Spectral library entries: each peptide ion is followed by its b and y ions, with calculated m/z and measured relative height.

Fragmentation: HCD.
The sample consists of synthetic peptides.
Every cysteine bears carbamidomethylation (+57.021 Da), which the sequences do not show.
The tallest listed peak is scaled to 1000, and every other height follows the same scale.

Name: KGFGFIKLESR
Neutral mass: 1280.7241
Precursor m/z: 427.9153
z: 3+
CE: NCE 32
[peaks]
{175.119, 422} "y1"
{186.124, 44} "b2"
{262.151, 489} "y2"
{316.690, 100} "y5^2"
{333.192, 44} "b3"
{390.214, 56} "b4"
{391.194, 367} "y3"
{446.766, 78} "y7^2"
{475.277, 133} "y8^2"
{504.278, 1000} "y4"
{537.282, 211} "b5"
{548.811, 133} "y9^2"
{577.322, 267} "y10^2"
{632.373, 744} "y5"
{650.366, 144} "b6"
{745.457, 256} "y6"
{892.525, 56} "y7"
{949.547, 133} "y8"
END

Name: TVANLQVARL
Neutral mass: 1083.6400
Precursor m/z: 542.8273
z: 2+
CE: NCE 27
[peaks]
{201.123, 410} "b2"
{272.160, 90} "b3"
{288.203, 60} "y2"
{350.229, 20} "y6^2"
{359.240, 110} "y3"
{386.203, 50} "b4"
{407.251, 10} "y7^2"
{442.769, 50} "y8^2"
{458.309, 170} "y4"
{477.280, 30} "b9^2"
{499.287, 60} "b5"
{586.367, 350} "y5"
{699.451, 170} "y6"
{813.494, 280} "y7"
{884.531, 1000} "y8"
END

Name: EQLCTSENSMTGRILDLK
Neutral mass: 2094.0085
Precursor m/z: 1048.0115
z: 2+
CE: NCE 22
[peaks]
{147.113, 60} "y1"
{258.108, 70} "b2"
{260.197, 1000} "y2"
{375.224, 70} "y3"
{488.308, 40} "y4"
{601.392, 50} "y5"
{814.515, 60} "y7"
{862.919, 140} "y15^2"
{915.562, 80} "y8"
{918.417, 360} "b16^2"
{919.461, 170} "y16^2"
{974.959, 210} "b17^2"
{983.490, 160} "y17^2"
{1133.635, 70} "y10"
{1247.678, 90} "y11"
{1376.720, 40} "y12"
{1463.752, 130} "y13"
{1564.800, 80} "y14"
{1607.715, 50} "b14"
{1720.799, 100} "b15"
{1724.831, 100} "y15"
{1835.826, 580} "b16"
END

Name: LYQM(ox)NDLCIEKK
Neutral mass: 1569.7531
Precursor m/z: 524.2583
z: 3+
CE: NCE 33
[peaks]
{147.113, 391} "y1"
{275.208, 848} "y2"
{277.155, 304} "b2"
{339.186, 109} "y5^2"
{395.728, 196} "y6^2"
{404.250, 435} "y3"
{453.242, 43} "y7^2"
{510.263, 130} "y8^2"
{517.334, 478} "y4"
{583.781, 348} "y9^2"
{647.810, 370} "y10^2"
{666.292, 43} "b5"
{677.365, 1000} "y5"
{712.831, 87} "b11^2"
{729.342, 543} "y11^2"
{781.319, 304} "b6"
{790.449, 391} "y6"
{894.403, 43} "b7"
{905.476, 152} "y7"
{1019.519, 261} "y8"
{1166.554, 174} "y9"
END